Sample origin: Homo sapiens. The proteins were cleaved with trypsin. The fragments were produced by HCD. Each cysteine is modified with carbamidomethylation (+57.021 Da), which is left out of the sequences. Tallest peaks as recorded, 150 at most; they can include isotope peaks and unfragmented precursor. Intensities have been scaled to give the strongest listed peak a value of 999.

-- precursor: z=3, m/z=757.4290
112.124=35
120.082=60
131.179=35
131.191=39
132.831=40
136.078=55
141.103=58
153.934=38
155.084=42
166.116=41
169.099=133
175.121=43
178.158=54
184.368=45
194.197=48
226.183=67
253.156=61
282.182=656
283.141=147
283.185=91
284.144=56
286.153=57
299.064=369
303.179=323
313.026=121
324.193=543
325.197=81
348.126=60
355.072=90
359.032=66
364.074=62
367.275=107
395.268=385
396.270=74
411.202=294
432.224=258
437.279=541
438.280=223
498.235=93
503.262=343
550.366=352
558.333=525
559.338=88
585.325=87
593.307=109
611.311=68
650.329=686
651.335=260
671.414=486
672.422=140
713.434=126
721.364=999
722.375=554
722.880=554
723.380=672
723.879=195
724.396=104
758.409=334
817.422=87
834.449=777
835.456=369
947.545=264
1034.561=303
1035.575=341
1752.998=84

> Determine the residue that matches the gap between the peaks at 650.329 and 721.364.
They sit 71.035 apart, and that matches alanine (A) (residue mass 71.037).

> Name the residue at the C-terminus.
R = arginine.

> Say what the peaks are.
120.082  imm. F
136.078  imm. Y
141.103  int. PA-CO
155.084  int. PG
169.099  int. PA
175.121  y1
253.156  b2
282.182  int. PAL
283.141  int. PGQ
283.185  int. PAL iso1
284.144  int. PGQ iso1
286.153  y2-NH3
303.179  y2
324.193  b3
325.197  b3 iso1
395.268  int. PALL
396.270  int. PALL iso1
411.202  int. PGQQ
432.224  y3
437.279  b4
438.280  b4 iso1
498.235  int. PGQQS
503.262  y4
550.366  b5
558.333  int. PALLY
559.338  int. PALLY iso1
650.329  y5
651.335  y5 iso1
671.414  int. PALLYL
672.422  int. PALLYL iso1
713.434  b6
721.364  y6
722.880  y13++
723.380  y13++ iso1
723.879  y13++ iso2
817.422  y7-NH3
834.449  y7
835.456  y7 iso1
947.545  y8
1034.561  y9

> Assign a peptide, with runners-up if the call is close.
1) [Acetyl]-IPALLYLPGQQSLLAFAEQR (0.99)

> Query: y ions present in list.
y1, y2, y3, y4, y5, y6, y7, y8, y9 and y13.

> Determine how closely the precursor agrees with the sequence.
By calculation the m/z is 757.4230, which means an error of +8.0 ppm.

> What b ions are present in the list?
b2, b3, b4, b5 and b6.

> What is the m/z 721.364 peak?
The identity of the m/z 721.364 peak is y6: the last 6 residues (AFAEQR), charge 1+.